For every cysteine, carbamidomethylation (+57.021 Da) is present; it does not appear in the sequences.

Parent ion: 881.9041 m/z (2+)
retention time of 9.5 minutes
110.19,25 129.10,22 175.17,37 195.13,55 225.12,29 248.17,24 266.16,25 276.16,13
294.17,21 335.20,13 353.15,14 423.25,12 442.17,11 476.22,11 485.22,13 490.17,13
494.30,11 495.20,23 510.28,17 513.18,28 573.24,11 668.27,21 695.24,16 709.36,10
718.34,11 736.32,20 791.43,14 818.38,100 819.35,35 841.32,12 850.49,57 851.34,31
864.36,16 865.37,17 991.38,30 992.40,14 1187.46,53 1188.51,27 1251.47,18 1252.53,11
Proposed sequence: HSVSTPSLEASHHATSD
ID confidence: toss-up, 60%
Other possibilities: something else - toss-up, 40%
Neutral mass: 1761.794 Da
Assigned peaks: b2 at 225.12; b5-H2O at 494.30; a7 at 668.27; y7-H2O at 736.32; b8-H2O at 791.43; b10-H2O at 991.38; b10-H2O M+1 at 992.40; y12 at 1251.47; y12 M+1 at 1252.53

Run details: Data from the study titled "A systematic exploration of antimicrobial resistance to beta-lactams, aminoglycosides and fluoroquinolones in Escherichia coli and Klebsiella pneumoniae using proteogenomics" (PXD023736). In terms of species, the sample is from Escherichia coli. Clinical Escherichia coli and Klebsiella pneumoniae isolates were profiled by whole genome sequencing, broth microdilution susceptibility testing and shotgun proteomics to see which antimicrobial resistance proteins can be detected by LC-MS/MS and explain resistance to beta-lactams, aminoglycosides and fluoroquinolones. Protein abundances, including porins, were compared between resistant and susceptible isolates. The sample: material: cell pellet; medium: Mueller-Hinton II broth; time: overnight culture. The sample was digested using trypsin. Fragmentation was carried out by HCD, with Orbitrap Fusion Lumos as the instrument. Low-resolution MS/MS; allow 0.5 m/z on fragment masses.